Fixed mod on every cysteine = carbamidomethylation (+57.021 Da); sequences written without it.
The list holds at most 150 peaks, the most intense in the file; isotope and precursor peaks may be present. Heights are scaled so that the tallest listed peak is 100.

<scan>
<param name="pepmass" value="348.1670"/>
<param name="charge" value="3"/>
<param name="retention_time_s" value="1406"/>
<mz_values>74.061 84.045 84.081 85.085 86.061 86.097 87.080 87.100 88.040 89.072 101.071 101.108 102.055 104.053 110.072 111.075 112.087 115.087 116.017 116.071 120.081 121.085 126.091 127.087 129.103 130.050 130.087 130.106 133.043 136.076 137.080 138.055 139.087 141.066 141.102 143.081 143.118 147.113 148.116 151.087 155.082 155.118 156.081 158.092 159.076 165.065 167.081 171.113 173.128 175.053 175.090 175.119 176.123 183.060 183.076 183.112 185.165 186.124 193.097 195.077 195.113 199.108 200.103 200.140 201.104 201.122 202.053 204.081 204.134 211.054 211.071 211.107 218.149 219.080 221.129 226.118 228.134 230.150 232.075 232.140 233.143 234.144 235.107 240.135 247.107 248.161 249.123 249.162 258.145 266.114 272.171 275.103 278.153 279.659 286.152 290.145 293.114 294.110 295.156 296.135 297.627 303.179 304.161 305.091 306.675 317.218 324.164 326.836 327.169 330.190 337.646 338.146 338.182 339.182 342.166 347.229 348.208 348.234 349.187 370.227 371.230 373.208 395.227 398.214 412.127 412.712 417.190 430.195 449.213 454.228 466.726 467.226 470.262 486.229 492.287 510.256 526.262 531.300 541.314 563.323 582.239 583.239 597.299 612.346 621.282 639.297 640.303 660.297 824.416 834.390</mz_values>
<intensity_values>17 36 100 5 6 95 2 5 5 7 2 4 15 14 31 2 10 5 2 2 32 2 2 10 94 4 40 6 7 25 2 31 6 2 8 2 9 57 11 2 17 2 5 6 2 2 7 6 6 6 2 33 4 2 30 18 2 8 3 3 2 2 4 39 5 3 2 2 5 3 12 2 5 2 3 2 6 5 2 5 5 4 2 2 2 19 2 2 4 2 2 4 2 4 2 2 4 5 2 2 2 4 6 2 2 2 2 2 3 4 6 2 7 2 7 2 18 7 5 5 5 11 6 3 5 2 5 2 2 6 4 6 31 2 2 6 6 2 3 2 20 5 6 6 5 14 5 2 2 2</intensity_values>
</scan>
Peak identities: 74.061 [y1 2+], 84.045 [imm E-H2O], 84.081 [imm K-NH3], 85.085 [imm K-NH3 isotope], 88.040 [imm D], 101.108 [imm K], 102.055 [imm E], 104.053 [imm M], 116.071 [y2-NH3 2+], 120.081 [imm F], 121.085 [imm F isotope], 129.103 [y1-H2O], 130.087 [y1-NH3], 130.106 [y1-H2O isotope], 147.113 [y1], 148.116 [y1 isotope], 155.082 [b2-CH4SO], 219.080 [b2], 230.150 [y2-H2O], 248.161 [y2], 249.162 [y2 isotope], 326.836 [parent-CH4SO 3+], 342.166 [parent-H2O 3+], 395.227 [y3], 412.712 [y7 2+], 454.228 [y8-CH4SO 2+], 486.229 [y8 2+], 510.256 [y4], 621.282 [y5-H2O], 639.297 [y5], 640.303 [y5 isotope], 824.416 [y7]
Proposed peptides:
1. AM(+15.99)GKEDFTK: high
Modified residues: oxidation on M2 | Precursor error: -0.9 ppm | Matched intensity: 41% | Backbone bonds with an ion: 7 of 8 | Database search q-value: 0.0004 | Precursor neutral mass: 1041.479 Da

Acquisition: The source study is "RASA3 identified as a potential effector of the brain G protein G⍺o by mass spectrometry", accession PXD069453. The specimen is from Mus musculus. The sample: material: whole brain lysate immunoprecipitate; treatment: anti-Gαo IP, GDP; dose: 100 µM nucleotide; extract: gel plug in-gel tryptic digest. The peptides result from digestion with trypsin. Mass spectrometer used: Q Exactive Plus.